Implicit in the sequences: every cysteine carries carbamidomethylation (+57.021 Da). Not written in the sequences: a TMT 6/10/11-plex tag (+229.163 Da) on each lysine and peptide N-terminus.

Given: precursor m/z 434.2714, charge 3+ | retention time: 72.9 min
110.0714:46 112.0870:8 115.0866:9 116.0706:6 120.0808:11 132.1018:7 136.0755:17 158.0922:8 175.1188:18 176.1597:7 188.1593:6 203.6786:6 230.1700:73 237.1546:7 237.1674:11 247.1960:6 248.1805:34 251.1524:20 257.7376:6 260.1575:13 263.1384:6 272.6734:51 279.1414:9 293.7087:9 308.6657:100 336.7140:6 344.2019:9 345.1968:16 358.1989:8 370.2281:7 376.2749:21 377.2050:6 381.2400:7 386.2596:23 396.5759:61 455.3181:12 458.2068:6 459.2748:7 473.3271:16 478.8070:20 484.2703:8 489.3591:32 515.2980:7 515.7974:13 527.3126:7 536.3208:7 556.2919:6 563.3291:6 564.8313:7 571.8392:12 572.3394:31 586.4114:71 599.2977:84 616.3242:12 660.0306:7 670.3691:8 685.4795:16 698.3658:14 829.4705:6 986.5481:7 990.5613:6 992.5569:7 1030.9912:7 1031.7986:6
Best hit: DRDVPKL [confident]
Modifications: only the fixed ones; Monoisotopic mass: 1299.7916 Da; Precursor error: +0.6 ppm; Share of listed intensity explained: 45%; Bonds covered: 6 of 6; Organism: Mus musculus
Annotation: b_3++ 308.6657 | b_3-NH3+ 599.2977 | intact tag 230.1700 | y_3+ 586.4114 | y_2+ 489.3591 | b_2++ 251.1524 | y_6++ 478.8070 | y_4+ 685.4795 | b_1+ 345.1968 | b_4-NH3+ 698.3658 | b_3+ 616.3242 | y_3++ 293.7087 | b_4++ 358.1989 | b_2-NH3+ 484.2703 | Imm-R-NH3 112.0870 | y_1+ 132.1018

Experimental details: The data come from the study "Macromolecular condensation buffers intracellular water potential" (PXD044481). Sampled organism(s): Mus musculus. Conditions of this sample: material: primary lung fibroblasts; tmt channels: control, hypoosmotic, hyperosmotic, low temperature, high temperature (duplicates) mixed in one run. The peptides result from digestion with trypsin. Fragmentation: HCD; instrument: Q Exactive.